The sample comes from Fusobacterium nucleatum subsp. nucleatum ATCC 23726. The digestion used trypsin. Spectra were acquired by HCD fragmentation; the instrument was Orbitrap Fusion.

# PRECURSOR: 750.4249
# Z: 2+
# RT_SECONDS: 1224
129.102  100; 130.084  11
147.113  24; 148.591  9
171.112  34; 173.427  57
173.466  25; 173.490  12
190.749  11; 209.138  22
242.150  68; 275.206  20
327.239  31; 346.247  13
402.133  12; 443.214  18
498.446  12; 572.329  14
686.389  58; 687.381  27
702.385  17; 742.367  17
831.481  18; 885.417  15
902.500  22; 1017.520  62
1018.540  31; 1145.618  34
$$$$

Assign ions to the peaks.
y1	147.113
y2	275.206
y3	346.247
y8	902.500
y9	1017.520
y10	1145.618
b2	171.112
b3	242.150
y1-H2O	129.102
y1-NH3	130.084

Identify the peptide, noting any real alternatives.
1) LGALKDAEINEAKK | 99%